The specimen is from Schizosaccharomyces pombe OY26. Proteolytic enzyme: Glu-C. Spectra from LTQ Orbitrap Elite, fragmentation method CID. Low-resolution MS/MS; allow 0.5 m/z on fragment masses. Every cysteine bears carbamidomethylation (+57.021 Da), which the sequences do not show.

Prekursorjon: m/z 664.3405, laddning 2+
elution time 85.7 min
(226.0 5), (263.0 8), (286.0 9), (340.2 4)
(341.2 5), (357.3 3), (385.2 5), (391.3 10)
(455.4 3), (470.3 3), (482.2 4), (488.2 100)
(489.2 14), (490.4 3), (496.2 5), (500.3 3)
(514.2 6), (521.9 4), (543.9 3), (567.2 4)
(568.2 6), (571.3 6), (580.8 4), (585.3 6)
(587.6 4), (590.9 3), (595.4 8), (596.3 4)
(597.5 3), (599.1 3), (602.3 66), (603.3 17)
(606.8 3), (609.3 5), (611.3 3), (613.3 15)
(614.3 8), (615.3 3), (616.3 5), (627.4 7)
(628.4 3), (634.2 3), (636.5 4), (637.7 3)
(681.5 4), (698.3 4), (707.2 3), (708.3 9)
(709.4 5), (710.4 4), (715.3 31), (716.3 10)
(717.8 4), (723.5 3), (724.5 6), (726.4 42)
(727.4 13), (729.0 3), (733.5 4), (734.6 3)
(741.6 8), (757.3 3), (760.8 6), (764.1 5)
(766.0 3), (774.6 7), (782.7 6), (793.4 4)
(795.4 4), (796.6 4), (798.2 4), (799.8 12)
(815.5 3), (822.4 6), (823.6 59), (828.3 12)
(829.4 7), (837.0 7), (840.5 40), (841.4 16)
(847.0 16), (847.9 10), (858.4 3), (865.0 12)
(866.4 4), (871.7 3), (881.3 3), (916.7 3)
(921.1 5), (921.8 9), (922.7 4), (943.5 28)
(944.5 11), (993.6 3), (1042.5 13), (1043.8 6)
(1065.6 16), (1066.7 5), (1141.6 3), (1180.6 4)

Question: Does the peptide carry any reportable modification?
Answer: Modifications to report: none.

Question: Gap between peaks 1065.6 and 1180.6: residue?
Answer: Difference 115.0, in line with aspartate (D) (residue mass 115.0).

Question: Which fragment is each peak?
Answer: 263.0 y2 +DE; 391.3 y3 +K; 488.2 y4 +P; 602.3 y5 +N; 715.3 y6 +L; 828.3 y7 +L; 943.5 y8 +D; 1042.5 y9 +V; 1141.6 y10 +V; 286.0 b3 +GEV; 385.2 b4 +V; 500.3 b5 +D; 613.3 b6 +L; 726.4 b7 +L; 840.5 b8 +N; 1065.6 b10 +PK; 1180.6 b11 +D; 482.2 b5-H2O; 595.4 b6-H2O; 708.3 b7-H2O; 822.4 b8-H2O; 357.3 a4; 489.2 y4 isotope; 596.3 b6-H2O isotope; 603.3 y5 isotope; 709.4 b7-H2O isotope; 716.3 y6 isotope; 727.4 b7 isotope; 829.4 y7 isotope; 841.4 b8 isotope; 944.5 y8 isotope; 1066.7 b10 isotope

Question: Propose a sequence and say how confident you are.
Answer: GEVVDLLNPKDE
Conf.: 0.99

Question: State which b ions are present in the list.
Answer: b3, b4, b5, b6, b7, b8, b10 and b11.

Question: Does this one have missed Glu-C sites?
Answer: Yes: after E2 (1 in all).

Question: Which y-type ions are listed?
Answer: y2, y3, y4, y5, y6, y7, y8, y9 and y10.

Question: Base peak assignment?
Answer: m/z 488.2 = y4; the last 4 residues (PKDE), charge 1+.